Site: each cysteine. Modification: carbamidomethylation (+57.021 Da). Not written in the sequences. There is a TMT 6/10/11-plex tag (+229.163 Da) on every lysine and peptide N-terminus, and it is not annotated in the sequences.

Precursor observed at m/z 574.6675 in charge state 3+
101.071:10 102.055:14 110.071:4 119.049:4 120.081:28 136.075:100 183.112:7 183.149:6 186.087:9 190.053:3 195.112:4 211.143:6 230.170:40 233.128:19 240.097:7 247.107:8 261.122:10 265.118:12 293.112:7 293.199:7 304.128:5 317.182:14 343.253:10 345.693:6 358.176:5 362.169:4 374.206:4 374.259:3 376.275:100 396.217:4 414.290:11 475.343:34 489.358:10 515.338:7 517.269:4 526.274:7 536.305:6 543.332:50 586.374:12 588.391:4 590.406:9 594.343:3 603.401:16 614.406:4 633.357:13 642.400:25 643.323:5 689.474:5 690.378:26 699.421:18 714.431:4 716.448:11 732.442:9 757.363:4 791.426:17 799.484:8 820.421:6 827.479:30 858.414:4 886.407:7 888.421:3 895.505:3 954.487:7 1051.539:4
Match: LAEVGQYEQVK [good]
Elemental formula: C72[13C]8H130N16[15N]2O23; Theoretical neutral mass: 1720.9765 Da; Precursor mass error: +2.4 ppm; Bond coverage: 10 of 10; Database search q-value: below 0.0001; Source protein: CCR4-NOT transcription complex subunit 1 (Cnot1, Q6ZQ08); Position in protein: 460-470; Order not shown by the fragments: none
Labelled peaks: Q immonium = 101.071, E immonium = 102.055, Y immonium = 136.075, internal GQ = 186.087, tag ion = 230.170, internal YE-CO = 265.118, internal YE = 293.112, b1 = 343.253, y1 = 376.275, b2 = 414.290, y2 = 475.343, a3 = 515.338, b3 = 543.332, y3-NH3 = 586.374, y3 = 603.401, a4 = 614.406, b4 = 642.400, b5 = 699.421, y4-H2O = 714.431, y4 = 732.442, a6 = 799.484, b6 = 827.479, y5 = 895.505

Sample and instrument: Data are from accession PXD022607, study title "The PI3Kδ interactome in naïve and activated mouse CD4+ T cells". Source organism: Mus musculus. Sample details: material: CD4+ T cell blasts; extract: streptavidin affinity purification; mixed: p110δ-AviTag vs control pull-down, unstimulated vs TCR-stimulated. Digestion protease: trypsin. Instrument used: Q Exactive Plus. Fragmentation used: HCD.